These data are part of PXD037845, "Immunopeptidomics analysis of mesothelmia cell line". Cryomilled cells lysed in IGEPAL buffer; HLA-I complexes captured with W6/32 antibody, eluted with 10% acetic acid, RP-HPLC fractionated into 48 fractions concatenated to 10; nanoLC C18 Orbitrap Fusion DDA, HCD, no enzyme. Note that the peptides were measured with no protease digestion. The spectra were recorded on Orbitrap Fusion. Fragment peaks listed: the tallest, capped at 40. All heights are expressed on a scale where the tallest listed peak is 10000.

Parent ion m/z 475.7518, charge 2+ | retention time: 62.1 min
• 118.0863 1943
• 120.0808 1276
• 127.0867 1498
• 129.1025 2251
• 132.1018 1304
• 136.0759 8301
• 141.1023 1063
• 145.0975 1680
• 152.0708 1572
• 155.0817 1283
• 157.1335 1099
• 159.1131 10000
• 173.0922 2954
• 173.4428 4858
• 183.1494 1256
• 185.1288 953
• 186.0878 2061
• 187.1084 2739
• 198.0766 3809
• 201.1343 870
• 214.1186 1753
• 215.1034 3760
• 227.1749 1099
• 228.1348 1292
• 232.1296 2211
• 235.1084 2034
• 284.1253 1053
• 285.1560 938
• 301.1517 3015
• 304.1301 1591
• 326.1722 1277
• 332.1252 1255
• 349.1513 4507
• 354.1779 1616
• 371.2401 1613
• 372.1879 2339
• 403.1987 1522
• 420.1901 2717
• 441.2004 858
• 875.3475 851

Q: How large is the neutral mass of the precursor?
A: It comes to 949.489 Da, via (m/z − 1.00728) × 2.

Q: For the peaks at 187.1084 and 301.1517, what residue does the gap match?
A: Observed 114.0433, residue mass 114.0429, matched to asparagine (N).

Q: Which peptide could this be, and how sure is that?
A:
#1 SVNAYAINV (99%)

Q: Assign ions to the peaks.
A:
- 118.09: y1
- 136.08: imm. Y
- 157.13: internal-AI-CO
- 159.11: a2
- 185.13: internal-AI
- 186.09: internal-NA
- 187.11: b2
- 214.12: y2-H2O
- 215.10: y2-NH3
- 228.13: internal-IN
- 232.13: y2
- 235.11: internal-AY
- 284.13: b3-NH3
- 285.16: internal-VNA
- 301.15: b3
- 349.15: internal-NAY
- 354.18: b4-H2O
- 372.19: b4
- 420.19: internal-NAYA

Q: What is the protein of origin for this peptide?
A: U4/U6.U5 small nuclear ribonucleoprotein 27 kDa protein (SNRNP27, Q8WVK2), residues 123 to 131.